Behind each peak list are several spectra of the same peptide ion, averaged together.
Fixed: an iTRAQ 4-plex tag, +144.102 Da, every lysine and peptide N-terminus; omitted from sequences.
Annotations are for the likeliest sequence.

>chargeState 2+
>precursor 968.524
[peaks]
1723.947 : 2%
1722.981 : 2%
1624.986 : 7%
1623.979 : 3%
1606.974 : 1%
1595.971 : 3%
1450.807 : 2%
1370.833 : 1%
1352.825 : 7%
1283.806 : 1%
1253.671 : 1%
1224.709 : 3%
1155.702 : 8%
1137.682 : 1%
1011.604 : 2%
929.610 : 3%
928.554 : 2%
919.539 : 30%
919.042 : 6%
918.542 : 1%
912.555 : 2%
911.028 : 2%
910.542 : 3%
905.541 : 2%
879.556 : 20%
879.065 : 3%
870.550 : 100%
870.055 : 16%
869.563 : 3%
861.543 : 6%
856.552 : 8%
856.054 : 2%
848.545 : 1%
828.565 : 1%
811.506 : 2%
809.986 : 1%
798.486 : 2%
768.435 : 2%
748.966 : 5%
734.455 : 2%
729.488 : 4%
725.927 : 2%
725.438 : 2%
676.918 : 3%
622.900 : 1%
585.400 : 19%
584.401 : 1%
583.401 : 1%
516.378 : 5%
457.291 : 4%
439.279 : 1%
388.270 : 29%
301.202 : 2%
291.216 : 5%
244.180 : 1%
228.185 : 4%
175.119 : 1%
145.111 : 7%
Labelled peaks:
145.11: intact tag
244.18: b1+
291.22: y1+
388.27: y2+
457.29: y3-H3PO4+
516.38: b2+
585.40: b3-H3PO4+
729.49: y4-H3PO4+
811.51: b5-H3PO4+
828.57: y5-H3PO4+
912.56: b6-H3PO4+
919.54: parent-H3PO4++
929.61: y6-H3PO4+
1011.60: b7-H3PO4+
1155.70: y8-H3PO4+
1253.67: y8+
1283.81: b8-H3PO4+
1450.81: b9-H3PO4+
Ranking: {"VKS[Phospho]PETVKS[Phospho]PK": 0.99}
PTMs: phosphorylation on S3 and phosphorylation on S9
Chemical formula: C69[13C]12H144N18[15N]4O27P2
Monoisotopic mass: 1935.0331 Da
Intensity explained: 35%
Backbone bonds with an ion: 5 of 10
Taxon: Mus musculus
Order taken from the database: P4-S9

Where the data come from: This one is from Mus musculus. Acquired with HCD fragmentation.